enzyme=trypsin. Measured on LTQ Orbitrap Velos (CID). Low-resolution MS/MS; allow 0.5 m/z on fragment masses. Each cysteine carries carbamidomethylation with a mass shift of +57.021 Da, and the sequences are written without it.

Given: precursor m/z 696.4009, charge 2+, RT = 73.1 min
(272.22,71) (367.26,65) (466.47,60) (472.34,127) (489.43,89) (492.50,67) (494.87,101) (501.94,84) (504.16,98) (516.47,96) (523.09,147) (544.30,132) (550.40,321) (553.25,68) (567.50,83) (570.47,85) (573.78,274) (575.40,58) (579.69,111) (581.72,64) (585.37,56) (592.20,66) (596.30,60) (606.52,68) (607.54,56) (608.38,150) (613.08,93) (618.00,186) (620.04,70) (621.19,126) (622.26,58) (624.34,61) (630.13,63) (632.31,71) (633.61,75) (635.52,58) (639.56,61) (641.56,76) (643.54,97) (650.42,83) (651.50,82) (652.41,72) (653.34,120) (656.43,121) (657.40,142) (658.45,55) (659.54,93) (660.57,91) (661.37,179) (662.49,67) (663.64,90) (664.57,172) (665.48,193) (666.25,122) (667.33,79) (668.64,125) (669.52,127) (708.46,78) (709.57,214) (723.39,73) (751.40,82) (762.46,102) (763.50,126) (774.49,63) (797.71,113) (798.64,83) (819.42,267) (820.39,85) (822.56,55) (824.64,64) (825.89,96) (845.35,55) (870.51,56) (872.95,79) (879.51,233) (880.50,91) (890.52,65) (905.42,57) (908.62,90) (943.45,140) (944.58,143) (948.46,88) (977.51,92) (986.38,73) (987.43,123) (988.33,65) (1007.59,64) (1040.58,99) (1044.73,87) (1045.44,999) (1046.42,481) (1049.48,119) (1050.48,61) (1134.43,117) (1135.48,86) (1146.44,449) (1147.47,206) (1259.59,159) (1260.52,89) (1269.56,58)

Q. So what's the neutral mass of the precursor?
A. 1390.787 Da [(m/z − 1.00728) × 2].

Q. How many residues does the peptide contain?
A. 11 amino acid residues.

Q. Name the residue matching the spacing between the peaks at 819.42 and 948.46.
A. The gap is 129.04, which matches glutamate (E), residue mass 129.04.

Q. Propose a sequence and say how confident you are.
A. K(+4)LTPEQFYVTR(+6) 99%

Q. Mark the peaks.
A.
544.30,y4
573.78,y9++
819.42,y6
820.39,y6 isotope
948.46,y7
1045.44,y8
1046.42,y8 isotope
1146.44,y9
1147.47,y9 isotope
1259.59,y10
1260.52,y10 isotope

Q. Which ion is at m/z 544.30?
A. The ion at m/z 544.30 is y4, corresponding to the last 4 residues (YVTR), charge 1+.

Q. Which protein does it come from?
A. Methionine-R-sulfoxide reductase B2, mitochondrial (MSRB2, Q9Y3D2), residues 57 to 67.

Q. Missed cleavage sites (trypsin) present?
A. There are none.